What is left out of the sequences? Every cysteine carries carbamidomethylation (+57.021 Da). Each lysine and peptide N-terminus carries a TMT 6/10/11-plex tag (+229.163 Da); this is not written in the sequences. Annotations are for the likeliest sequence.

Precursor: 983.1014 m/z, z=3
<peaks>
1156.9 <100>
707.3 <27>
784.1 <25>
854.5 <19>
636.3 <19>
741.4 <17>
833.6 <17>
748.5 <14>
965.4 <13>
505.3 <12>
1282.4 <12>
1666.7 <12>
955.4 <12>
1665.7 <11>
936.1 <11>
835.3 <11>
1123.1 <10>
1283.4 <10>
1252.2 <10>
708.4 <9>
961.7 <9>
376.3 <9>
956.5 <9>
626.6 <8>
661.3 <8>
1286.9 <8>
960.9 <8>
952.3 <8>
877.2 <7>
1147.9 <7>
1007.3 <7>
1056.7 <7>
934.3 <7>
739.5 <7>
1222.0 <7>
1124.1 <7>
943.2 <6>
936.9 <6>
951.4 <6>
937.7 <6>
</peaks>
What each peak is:
376.3,y1
505.3,y2
636.3,y3
707.3,y4
835.3,y5
1007.3,y7
1282.4,y9
661.3,b4
877.2,b6
1252.2,b9
626.6,b9^2
1665.7,b13
833.6,b13^2
1056.7,b17^2
1156.9,b19^2
1222.0,b20^2
1286.9,b21^2
739.5,b11-H2O^2
961.7,b15-H2O^2
748.5,b11^2 or b5
784.1,b12^2 or y12^2
708.4,y4 iso1
1283.4,y9 iso1
1666.7,b13 iso1
First choice: NADMSEDMQ[Deamidated]QDAVDCATQAMEK (prob. 0.55); or N[Deamidated]ADMSEDMQQDAVDCATQAMEK (prob. 0.20); or NADMSEDMQQ[Deamidated]DAVDCATQAMEK (prob. 0.15)
Too few site-determining ions to place the modification firmly.
Source protein: Dynein light chain 2, cytoplasmic (DYNLL2, Q96FJ2); Species: Homo sapiens; Precursor neutral mass: 2946.282 Da

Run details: Material from Homo sapiens was analysed. Sample details: run type: fraction series; material: hiPSC-derived pancreatic endocrine cells and adult pancreatic islets (mixed in TMT pool); extract: basic pH reversed-phase peptide fraction. The digestion used trypsin. Peptides were fragmented with CID and the spectra were recorded on Orbitrap Fusion. Low-resolution MS/MS; allow 0.5 m/z on fragment masses.